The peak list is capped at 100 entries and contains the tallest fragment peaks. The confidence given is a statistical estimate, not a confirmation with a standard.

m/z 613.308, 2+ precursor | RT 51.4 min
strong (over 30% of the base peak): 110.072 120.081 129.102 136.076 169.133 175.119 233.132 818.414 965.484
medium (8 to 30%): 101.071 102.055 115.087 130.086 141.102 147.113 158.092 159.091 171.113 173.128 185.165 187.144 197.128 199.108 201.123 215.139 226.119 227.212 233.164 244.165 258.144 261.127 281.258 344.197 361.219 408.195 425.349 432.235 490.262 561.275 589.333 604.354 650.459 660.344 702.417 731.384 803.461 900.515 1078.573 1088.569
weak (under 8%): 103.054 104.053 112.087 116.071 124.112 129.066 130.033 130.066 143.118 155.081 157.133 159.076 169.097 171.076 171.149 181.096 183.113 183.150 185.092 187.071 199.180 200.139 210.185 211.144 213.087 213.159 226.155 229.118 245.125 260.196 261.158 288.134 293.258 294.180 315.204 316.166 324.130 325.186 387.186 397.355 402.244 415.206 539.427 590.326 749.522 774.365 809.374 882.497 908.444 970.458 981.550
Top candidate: M[+15.9949]LFSAVEWAR
Estimated probability: 99%
Mods: oxidation on M1
Molecular formula: C56H84N14O15S
Calculated mass: 1224.5961 Da
Backbone bonds with an ion: 8 of 9
From protein: COUP transcription factor 2 (NR2F2, P24468)
Residues: 219-228
Measured neutral mass: 1224.601 Da
Residues whose order the peaks leave open: W8-A9
Marked peaks:
ion	m/z
Imm-E	102.06
Imm-M	104.05
Imm-R-NH3	112.09
Imm-F	120.08
y1-NH3+	158.09
Imm-W	159.09
y1+	175.12
b2-CH4SO+	197.13
a2+	233.13
SAV internal	258.14
b2+	261.13
b3-CH4SO+	344.20
SAVE internal	387.19
b3+	408.20
y3-NH3+	415.21
y3+	432.24
y4+	561.28
y5+	660.34
y6+	731.38
y7+	818.41
y8+	965.48
y9+	1078.57

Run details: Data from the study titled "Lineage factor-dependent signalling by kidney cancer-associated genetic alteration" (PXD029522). The sample material stems from Homo sapiens. Sample details: material: cells; health: clear cell renal cell carcinoma; treatment: anti-PAX8 pull-down. The digestion used trypsin. Instrument used: Q Exactive. Fragmentation used: HCD.